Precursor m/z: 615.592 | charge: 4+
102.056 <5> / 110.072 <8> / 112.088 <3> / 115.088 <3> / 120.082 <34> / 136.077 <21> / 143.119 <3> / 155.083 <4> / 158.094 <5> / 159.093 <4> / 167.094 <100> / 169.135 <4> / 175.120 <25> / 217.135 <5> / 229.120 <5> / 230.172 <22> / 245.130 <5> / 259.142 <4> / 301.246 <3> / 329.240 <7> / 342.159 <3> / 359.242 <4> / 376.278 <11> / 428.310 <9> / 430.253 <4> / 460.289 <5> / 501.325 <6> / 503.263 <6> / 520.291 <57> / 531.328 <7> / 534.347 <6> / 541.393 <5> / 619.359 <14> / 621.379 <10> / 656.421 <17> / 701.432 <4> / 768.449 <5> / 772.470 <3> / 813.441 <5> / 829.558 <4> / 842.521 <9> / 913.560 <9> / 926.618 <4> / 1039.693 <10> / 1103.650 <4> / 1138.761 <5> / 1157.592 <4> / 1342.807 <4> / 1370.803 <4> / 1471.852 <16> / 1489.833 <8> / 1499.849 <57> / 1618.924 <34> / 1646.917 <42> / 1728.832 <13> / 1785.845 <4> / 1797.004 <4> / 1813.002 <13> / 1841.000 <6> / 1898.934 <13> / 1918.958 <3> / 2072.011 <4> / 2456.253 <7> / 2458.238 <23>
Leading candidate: [+229.1629]-VVIDFSGRPGLEFH[+57.0215]VPFTR
Probability correct: 90%
Modified residues: a TMT 6/10/11-plex tag on the N-terminus and carbamidomethylation on H14; Molecular formula: C112[13C]4H176N29[15N]O29; Observed mass: 2458.339 Da; Order taken from the database: F5-R8, P9-L11, P16-T18
Ions assigned: 102.056 [imm(E)], 110.072 [imm(H)], 112.088 [imm(R-NH3)], 120.082 [imm(F)], 155.083 [internal PG], 158.094 [y1-NH3], 175.120 [y1], 217.135 [internal PF-CO], 229.120 [internal ID], 230.172 [cleaved tag], 245.130 [internal PF], 259.142 [y2-NH3], 301.246 [a1], 329.240 [b1], 342.159 [internal FH[+57.0215]], 428.310 [b2], 503.263 [y4-NH3], 520.291 [y4], 541.393 [b3], 619.359 [y5], 656.421 [b4], 813.441 [y6], 1103.650 [b8], 1342.807 [a11], 1370.803 [b11], 1471.852 [a12], 1499.849 [b12], 1618.924 [a13], 1646.917 [b13], 1813.002 [a14], 1841.000 [b14], 1918.958 [y16]

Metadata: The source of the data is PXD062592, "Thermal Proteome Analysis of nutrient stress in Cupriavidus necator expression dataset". This sample is of Cupriavidus necator H16 origin. Recorded for this sample: strain: H16; material: cells. The digestion used trypsin. Spectra were acquired on Q Exactive. Fragment m/z values are singly charged equivalents where a charge could be assigned, and as recorded otherwise.